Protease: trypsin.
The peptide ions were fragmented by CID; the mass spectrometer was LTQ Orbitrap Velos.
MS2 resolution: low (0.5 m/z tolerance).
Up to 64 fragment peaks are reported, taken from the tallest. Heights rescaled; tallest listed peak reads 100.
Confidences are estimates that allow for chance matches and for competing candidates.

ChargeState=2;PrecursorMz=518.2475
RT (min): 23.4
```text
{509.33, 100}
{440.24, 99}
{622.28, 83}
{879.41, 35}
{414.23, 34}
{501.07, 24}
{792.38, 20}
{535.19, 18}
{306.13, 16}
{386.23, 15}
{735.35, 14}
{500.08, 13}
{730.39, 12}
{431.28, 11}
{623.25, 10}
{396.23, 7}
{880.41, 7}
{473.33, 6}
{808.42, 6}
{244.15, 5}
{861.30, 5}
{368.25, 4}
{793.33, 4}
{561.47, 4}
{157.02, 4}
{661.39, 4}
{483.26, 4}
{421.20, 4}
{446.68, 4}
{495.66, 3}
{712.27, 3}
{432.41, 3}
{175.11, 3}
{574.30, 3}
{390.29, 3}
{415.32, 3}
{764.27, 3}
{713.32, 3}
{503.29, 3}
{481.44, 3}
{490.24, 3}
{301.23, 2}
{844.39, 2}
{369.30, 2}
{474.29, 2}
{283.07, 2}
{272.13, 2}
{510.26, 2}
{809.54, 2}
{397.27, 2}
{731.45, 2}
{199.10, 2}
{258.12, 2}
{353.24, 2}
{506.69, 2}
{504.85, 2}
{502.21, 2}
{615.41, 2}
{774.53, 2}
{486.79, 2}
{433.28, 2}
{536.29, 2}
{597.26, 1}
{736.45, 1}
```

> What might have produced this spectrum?
- GVSGLSNDMR (prob. 99%)

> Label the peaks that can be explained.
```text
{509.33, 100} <precursor-H2O(2+)>
{440.24, 99} <y8(2+)>
{622.28, 83} <y5>
{879.41, 35} <y8>
{414.23, 34} <b5>
{501.07, 24} <none>
{792.38, 20} <y7>
{535.19, 18} <y4>
{306.13, 16} <y2>
{386.23, 15} <a5>
{735.35, 14} <y6>
{500.08, 13} <none>
{730.39, 12} <b8>
{431.28, 11} <y8-H2O(2+)>
{623.25, 10} <y5 13C>
{396.23, 7} <b5-H2O>
{880.41, 7} <y8 13C>
{473.33, 6} <none>
{808.42, 6} <none>
{244.15, 5} <b3>
{861.30, 5} <none>
{368.25, 4} <y6(2+)>
{793.33, 4} <y7 13C>
{561.47, 4} <none>
{157.02, 4} <none>
{661.39, 4} <none>
{483.26, 4} <b6-H2O>
{421.20, 4} <y3>
{446.68, 4} <none>
{495.66, 3} <none>
{712.27, 3} <b8-H2O>
{432.41, 3} <none>
{175.11, 3} <y1>
{574.30, 3} <none>
{390.29, 3} <none>
{415.32, 3} <b5 13C>
{764.27, 3} <none>
{713.32, 3} <none>
{503.29, 3} <none>
{481.44, 3} <none>
{490.24, 3} <none>
{301.23, 2} <b4>
{844.39, 2} <b9-NH3>
{369.30, 2} <none>
{474.29, 2} <none>
{283.07, 2} <b4-H2O>
{272.13, 2} <none>
{510.26, 2} <none>
{809.54, 2} <none>
{397.27, 2} <b5-H2O 13C>
{731.45, 2} <b8 13C>
{199.10, 2} <none>
{258.12, 2} <none>
{353.24, 2} <none>
{506.69, 2} <none>
{504.85, 2} <none>
{502.21, 2} <none>
{615.41, 2} <none>
{774.53, 2} <none>
{486.79, 2} <none>
{433.28, 2} <none>
{536.29, 2} <y4 13C>
{597.26, 1} <b7-H2O>
{736.45, 1} <y6 13C>
```

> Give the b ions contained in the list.
b3, b4, b5 and b8.

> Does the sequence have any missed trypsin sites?
There are none.

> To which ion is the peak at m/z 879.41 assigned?
mz=879.41; ion=y8; description=the last 8 residues (SGLSNDMR), charge 1+

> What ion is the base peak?
The ion at m/z 509.33 is precursor-H2O(2+), corresponding to the whole peptide after loss of water.